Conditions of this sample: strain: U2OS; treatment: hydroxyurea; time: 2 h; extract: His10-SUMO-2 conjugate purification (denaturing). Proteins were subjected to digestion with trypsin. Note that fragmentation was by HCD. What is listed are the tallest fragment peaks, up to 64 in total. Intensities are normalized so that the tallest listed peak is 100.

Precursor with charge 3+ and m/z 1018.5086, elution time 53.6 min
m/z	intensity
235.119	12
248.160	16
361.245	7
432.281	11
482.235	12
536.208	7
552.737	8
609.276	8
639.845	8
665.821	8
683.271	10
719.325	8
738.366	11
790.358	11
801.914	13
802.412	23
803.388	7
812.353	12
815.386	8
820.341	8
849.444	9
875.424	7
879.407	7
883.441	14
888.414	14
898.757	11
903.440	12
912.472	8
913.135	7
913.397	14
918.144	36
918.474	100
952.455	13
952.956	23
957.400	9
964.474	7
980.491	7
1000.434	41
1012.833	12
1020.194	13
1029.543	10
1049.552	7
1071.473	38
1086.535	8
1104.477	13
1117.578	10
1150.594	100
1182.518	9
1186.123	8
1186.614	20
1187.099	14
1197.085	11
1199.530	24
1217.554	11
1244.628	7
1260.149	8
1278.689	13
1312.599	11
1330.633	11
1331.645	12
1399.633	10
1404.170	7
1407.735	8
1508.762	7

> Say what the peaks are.
248.160,y2 +TK
361.245,y3 +I
432.281,y4 +A
883.441,y7 +C[+57.0215]YQ
1150.594,y10 +PAV
1278.689,y11 +K
639.845,y11++
1407.735,y12 +E
1508.762,y13 +T
1117.578,y19++
1186.123,y20++ +H
918.144,y23+++ +PHF
536.208,b5
683.271,b6 +F
820.341,b7 +H
957.400,b8 +H
1104.477,b9 +F
552.737,b9++
1217.554,b10 +L
609.276,b10++
1330.633,b11 +L
665.821,b11++
888.414,b15++
952.455,b16++ +K
964.474,y8-H2O
1199.530,b10-H2O
1312.599,b11-H2O
1399.633,b12-H2O
815.386,b14-NH3++
879.407,b15-H2O++
1012.833,prec-NH3+++
235.119,int(PH)
918.474,y23+++ iso1
952.956,b16++ iso1
1331.645,b11 iso1

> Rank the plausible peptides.
DADPHFHHFLLSQTEKPAVC[+57.0215]YQAITK
Estimated confidence: 0.99